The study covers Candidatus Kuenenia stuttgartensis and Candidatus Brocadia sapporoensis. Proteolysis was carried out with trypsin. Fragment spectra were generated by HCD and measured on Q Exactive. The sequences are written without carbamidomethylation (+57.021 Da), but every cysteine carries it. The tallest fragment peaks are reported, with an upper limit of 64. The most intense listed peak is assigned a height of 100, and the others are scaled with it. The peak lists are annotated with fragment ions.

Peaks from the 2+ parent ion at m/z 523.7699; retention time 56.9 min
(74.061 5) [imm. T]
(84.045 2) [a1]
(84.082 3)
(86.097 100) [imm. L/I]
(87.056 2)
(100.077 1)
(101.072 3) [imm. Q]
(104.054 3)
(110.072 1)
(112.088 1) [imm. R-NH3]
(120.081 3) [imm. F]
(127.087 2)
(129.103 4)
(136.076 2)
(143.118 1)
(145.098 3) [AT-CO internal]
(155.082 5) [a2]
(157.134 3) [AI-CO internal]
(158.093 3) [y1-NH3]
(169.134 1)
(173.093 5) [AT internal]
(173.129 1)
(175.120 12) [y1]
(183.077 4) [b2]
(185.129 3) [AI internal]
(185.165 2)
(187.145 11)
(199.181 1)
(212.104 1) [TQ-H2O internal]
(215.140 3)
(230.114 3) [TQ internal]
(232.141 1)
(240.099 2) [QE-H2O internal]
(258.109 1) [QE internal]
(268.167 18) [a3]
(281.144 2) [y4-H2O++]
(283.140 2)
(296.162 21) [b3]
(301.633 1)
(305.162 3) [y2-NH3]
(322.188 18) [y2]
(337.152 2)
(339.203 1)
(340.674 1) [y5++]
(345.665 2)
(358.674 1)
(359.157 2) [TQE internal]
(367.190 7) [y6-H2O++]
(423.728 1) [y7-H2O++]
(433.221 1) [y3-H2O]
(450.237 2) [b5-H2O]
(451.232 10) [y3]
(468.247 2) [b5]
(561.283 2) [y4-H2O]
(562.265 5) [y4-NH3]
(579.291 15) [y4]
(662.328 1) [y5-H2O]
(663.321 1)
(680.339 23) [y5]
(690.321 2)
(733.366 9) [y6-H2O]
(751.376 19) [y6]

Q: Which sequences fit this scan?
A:
#1 [-17.0265]-QAIATQEFR - very strong

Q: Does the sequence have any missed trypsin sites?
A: None were missed.

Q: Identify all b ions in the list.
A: b2, b3 and b5.

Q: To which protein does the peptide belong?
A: Nitrite oxidoreductase subunit C (nrxC, Q1PZD4, Kuenenia stuttgartiensis), residues 123 to 131 (not unique: other genes encoding it, 1).